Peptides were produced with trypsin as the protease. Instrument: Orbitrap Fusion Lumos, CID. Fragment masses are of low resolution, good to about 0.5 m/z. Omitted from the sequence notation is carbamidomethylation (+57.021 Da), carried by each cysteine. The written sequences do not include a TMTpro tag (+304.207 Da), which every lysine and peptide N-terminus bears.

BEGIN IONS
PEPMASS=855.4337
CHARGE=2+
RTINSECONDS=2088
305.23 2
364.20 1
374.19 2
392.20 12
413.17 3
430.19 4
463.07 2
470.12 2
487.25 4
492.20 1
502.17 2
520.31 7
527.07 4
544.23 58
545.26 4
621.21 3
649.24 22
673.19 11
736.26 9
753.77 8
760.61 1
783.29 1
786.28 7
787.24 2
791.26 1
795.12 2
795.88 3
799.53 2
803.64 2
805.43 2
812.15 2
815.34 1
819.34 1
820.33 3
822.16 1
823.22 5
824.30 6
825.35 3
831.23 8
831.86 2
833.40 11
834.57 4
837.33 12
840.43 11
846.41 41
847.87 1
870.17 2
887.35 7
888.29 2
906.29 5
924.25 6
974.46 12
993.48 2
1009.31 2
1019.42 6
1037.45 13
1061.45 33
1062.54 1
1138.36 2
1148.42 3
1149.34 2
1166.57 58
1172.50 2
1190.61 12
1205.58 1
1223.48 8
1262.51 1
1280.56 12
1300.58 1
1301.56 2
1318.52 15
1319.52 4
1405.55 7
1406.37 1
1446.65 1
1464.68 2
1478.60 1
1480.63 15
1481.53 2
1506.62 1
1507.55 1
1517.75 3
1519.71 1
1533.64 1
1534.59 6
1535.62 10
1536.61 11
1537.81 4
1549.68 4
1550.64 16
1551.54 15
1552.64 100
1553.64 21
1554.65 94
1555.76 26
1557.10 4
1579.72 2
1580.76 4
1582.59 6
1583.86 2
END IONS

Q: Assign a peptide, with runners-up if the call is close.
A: SQESSTLEGGPSAR
Reliability: high, 99%
Runners-up: none

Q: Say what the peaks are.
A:
392.20,b1
413.17,y4-NH3
430.19,y4
470.12,y5-NH3
487.25,y5
502.17,b2-H2O
520.31,b2
544.23,y6
545.26,y6+i
621.21,a3
649.24,b3
673.19,y7
736.26,b4
786.28,y8
787.24,y8+i
805.43,b5-H2O
823.22,b5
846.41,precursor-H2O^2
887.35,y9
888.29,y9+i
906.29,b6-H2O
924.25,b6
974.46,y10
1019.42,b7-H2O
1037.45,b7
1061.45,y11
1062.54,y11+i
1148.42,b8-H2O
1149.34,b8-H2O+i
1166.57,b8
1190.61,y12
1223.48,b9
1280.56,b10
1318.52,y13
1319.52,y13+i
1464.68,b12
1517.75,b13-H2O
1535.62,b13
1536.61,b13+i

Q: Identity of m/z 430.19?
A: That peak, m/z 430.19, is y4: the last 4 residues (PSAR), charge 1+.

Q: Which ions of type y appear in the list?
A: y4, y5, y6, y7, y8, y9, y10, y11, y12 and y13.

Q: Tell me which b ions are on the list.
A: b1, b2, b3, b4, b5, b6, b7, b8, b9, b10, b12 and b13.

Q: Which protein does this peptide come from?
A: Protein phosphatase 1 regulatory subunit 12C (PPP1R12C, Q9BZL4), residues 647 to 660.